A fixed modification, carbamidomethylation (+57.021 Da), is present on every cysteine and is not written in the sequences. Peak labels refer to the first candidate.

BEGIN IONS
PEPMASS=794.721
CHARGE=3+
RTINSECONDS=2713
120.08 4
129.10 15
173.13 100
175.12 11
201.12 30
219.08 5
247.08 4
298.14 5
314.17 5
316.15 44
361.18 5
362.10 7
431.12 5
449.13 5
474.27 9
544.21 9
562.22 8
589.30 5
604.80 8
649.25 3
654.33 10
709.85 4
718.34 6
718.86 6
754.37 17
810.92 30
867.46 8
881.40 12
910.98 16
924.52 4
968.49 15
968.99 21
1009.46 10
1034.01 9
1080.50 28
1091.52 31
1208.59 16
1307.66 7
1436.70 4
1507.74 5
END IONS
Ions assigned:
175.12,y1
361.18,y3
474.27,y4
589.30,y5
718.34,y6
881.40,y7
1009.46,y8
1080.50,y9
1208.59,y10
604.80,y10++
1307.66,y11
654.33,y11++
1436.70,y12
718.86,y12++
1507.74,y13
754.37,y13++
810.92,y14++
867.46,y15++
910.98,y16++
968.49,y17++
1034.01,y18++
1091.52,y19++
201.12,b2
316.15,b3
562.22,b5
649.25,b6
709.85,y12-H2O++
298.14,b3-H2O
544.21,b5-H2O
173.13,a2
219.08,int DM-CO
247.08,int DM
314.17,int IAE
362.10,int DMD
449.13,int DMDS
968.99,y17++ 13C
Peptide matches:
1. SLDMDSIIAEVKAQYEDIAN[Deamidated]R, 0.99
Chemical formula: C101H164N26O38S; Calculated mass: 2381.1421 Da; Intensity explained: 95%; Backbone bonds with an ion: 18 of 20; Protein: Keratin, type II cytoskeletal 8 (KRT8, P05787); Protein positions: 253-273; Precursor neutral mass: 2381.141 Da; Residues the ladder does not order: S1-L2, A19-N20

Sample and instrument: The sample was taken from Homo sapiens. Recorded for this sample: clinical group: histologically normal; time: fetal; material: ovary; extract: basic reversed-phase peptide fractionation; method: basic reversed-phase fractionation, LTQ Orbitrap Velos; fraction: 16. Cleavage enzyme: trypsin. Fragmentation was carried out by HCD.